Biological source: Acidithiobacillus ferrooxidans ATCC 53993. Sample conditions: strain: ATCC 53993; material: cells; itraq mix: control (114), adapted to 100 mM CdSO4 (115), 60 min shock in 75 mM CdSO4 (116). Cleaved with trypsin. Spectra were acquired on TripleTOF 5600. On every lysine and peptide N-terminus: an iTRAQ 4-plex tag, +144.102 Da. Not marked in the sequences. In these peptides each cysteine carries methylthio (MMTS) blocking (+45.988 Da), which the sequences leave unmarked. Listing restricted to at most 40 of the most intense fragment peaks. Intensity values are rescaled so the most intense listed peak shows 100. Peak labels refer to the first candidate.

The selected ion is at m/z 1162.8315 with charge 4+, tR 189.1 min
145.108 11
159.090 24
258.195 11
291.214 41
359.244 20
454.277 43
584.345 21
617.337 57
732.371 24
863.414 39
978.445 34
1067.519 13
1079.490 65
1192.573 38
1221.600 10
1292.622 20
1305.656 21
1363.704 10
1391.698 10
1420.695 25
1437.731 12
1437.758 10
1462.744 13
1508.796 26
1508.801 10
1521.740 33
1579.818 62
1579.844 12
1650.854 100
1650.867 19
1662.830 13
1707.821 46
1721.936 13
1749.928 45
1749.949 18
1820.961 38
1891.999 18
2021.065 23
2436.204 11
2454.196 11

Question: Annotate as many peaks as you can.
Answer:
intact tag	145.11
immonium W	159.09
b1	258.20
y1	291.21
b2	359.24
y2	454.28
b4	584.35
y3	617.34
y4	732.37
y5	863.41
y6	978.45
y7	1079.49
y8	1192.57
y9	1305.66
y10	1420.70
b12	1437.76
b28-NH3(2+)	1462.74
b13	1508.80
y11	1521.74
b14	1579.82
b15	1650.85
y12	1707.82
a16	1721.94
b16	1749.93
b17	1820.96
b18	1892.00
b19	2021.07
b24-H2O	2436.20
b24	2454.20

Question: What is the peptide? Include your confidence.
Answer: ITPQPGVDREEAAAAVAAESSTGTWTTVWTDLLTDMDYYK
Match confidence: 0.99

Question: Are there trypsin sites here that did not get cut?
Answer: 1; cleavage was missed after R9.

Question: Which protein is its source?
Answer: Ribulose bisphosphate carboxylase large chain 1 (cbbL1, P0C916), residues 35 to 74.

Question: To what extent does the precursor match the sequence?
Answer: Calculation gives m/z 1162.8215, hence an error of +8.6 ppm.

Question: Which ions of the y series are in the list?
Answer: y1, y2, y3, y4, y5, y6, y7, y8, y9, y10, y11 and y12.